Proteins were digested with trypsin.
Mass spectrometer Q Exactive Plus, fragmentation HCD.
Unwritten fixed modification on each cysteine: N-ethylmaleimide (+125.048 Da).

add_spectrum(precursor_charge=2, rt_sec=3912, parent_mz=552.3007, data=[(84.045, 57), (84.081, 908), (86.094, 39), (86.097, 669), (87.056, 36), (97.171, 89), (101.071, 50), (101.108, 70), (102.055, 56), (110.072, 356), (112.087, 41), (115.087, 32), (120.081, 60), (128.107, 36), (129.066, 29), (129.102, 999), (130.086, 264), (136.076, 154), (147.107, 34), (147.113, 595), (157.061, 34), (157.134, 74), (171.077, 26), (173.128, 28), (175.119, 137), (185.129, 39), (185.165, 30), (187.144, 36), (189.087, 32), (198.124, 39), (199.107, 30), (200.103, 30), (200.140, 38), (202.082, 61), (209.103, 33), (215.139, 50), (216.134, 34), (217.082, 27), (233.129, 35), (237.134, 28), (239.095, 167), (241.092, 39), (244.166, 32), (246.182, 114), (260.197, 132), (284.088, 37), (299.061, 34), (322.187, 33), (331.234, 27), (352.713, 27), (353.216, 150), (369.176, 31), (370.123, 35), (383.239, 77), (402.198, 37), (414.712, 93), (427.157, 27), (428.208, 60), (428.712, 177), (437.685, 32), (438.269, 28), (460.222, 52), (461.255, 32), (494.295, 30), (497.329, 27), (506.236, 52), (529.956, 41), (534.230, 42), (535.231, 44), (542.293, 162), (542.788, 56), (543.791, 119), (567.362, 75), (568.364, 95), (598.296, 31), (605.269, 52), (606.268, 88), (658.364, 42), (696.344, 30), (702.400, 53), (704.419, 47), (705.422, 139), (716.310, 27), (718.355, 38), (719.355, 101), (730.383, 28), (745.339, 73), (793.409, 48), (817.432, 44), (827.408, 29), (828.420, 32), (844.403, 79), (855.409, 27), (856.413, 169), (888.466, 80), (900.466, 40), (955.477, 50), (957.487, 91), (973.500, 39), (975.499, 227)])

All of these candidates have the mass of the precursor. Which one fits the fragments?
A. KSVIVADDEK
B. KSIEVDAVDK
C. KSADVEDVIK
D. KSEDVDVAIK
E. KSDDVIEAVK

C, sequence KSADVEDVIK.

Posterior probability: 99%
Fragment annotation: 147.11 (y(1)+), 260.20 (y(2)+), 702.40 (y(6)+), 817.43 (y(7)+), 888.47 (y(8)+), 975.50 (y(9)+), 216.13 (b(2)+), 402.20 (b(4)+), 745.34 (b(7)+), 844.40 (b(8)+), 957.49 (b(9)+), 129.10 (y(1)-H2O+), 130.09 (y(1)-NH3+), 198.12 (b(2)-H2O+), 199.11 (b(2)-NH3+), 101.11 (a(1)+), 543.79 (p-NH3++), 84.05 (immonium E-H2O), 84.08 (immonium K-NH3), 86.10 (immonium L/I), 102.06 (immonium E)